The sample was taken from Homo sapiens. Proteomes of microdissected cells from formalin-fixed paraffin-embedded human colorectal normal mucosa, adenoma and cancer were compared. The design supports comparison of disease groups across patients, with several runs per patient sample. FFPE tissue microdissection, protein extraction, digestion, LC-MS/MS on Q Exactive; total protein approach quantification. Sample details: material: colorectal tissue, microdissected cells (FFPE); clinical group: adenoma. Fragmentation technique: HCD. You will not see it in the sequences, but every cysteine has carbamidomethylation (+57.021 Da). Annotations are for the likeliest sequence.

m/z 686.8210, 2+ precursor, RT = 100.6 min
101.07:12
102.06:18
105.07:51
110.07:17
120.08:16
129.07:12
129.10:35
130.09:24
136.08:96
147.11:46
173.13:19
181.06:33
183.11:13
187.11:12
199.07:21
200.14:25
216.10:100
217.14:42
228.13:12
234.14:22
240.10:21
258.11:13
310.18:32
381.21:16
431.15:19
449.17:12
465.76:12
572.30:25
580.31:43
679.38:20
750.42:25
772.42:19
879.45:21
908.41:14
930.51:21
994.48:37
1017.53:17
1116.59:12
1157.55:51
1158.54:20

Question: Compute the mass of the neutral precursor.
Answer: M = (m/z − 1.00728) × 2 = 1371.627 Da.

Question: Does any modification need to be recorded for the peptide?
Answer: No reportable modification.

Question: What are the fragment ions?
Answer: y1 (147.11), y2 (234.14), y3 (381.21), y5 (580.31), y6 (679.38), y7 (750.42), y8 (879.45), y9 (994.48), y10 (1157.55), b2 (216.10), y1-H2O (129.10), y1-NH3 (130.09), b2-NH3 (199.07), imm(Q) (101.07), imm(E) (102.06), imm(F) (120.08), imm(Y) (136.08)

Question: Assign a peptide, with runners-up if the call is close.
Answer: SQYDEAVAQFSK
Confidence in the match: 99%
Also possible: none

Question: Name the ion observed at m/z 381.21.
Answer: Identity of m/z 381.21: y3 - the last 3 residues (FSK), charge 1+.

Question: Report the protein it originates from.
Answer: Nuclear autoantigenic sperm protein (NASP, P49321), residues 598 to 609.